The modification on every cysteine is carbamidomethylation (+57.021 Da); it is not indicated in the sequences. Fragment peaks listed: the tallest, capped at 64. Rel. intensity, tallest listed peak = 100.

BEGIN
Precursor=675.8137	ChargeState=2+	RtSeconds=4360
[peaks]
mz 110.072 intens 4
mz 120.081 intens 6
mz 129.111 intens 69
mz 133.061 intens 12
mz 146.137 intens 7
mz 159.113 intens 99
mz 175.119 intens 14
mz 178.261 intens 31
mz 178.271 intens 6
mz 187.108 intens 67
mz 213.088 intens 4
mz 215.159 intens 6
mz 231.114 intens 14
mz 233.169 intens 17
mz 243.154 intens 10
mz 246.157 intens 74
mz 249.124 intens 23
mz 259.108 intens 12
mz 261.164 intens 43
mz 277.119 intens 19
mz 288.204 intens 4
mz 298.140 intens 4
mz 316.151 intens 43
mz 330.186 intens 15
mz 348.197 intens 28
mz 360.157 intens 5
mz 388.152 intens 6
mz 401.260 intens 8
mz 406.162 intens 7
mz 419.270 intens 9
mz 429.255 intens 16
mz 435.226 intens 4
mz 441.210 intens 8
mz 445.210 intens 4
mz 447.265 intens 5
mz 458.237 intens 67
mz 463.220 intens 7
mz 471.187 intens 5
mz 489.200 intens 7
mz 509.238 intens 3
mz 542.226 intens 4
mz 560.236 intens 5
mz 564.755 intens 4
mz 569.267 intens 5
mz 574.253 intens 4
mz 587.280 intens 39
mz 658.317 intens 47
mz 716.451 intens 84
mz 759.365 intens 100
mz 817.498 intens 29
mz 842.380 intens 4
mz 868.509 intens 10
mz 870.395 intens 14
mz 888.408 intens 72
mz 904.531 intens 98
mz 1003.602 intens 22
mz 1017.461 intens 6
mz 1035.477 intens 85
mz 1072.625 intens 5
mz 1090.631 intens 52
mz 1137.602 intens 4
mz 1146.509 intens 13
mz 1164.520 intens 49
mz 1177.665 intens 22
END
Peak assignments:
y1: 175.119
y2: 246.157
y4: 458.237
y5: 587.280
y6: 658.317
y7: 759.365
y8: 888.408
y9: 1035.477
y10: 1164.520
b2: 187.108
b3: 316.151
b4: 463.220
y4-NH3: 441.210
y5-H2O: 569.267
y8-H2O: 870.395
y9-H2O: 1017.461
y9-H2O²⁺: 509.238
y10-H2O: 1146.509
b3-H2O: 298.140
b4-H2O: 445.210
b5-H2O: 574.253
a2: 159.113
a4: 435.226
internal PD: 213.088
internal EF-CO: 249.124
internal EF-H2O: 259.108
internal EF: 277.119
internal EFE-H2O: 388.152
internal EFE: 406.162
imm(F): 120.081
Peptide: SVEFETAEPDAR (0.99)
Modified residues: none | Chemical formula: C57H87N15O23 | Theoretical neutral mass: 1349.6099 Da | Error: +2.2 ppm | Explained intensity: 58% | Bonds covered: 9 of 11 | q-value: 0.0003 | Protein: Plasmid partitioning protein RepBb (repBb, Q2K287) | Residues the ladder does not order: S1-V2, P9-D10

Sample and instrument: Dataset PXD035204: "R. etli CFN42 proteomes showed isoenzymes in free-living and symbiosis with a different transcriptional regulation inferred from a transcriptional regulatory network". In terms of species, the sample is from Rhizobium etli CFN 42. Experimental condition: strain: CFN42; material: free-living cells; setting: free-living culture; time: 6 h growth; medium: minimal medium with ammonium chloride and succinate. Protease used: trypsin. Instrument: LTQ (fragmentation by HCD).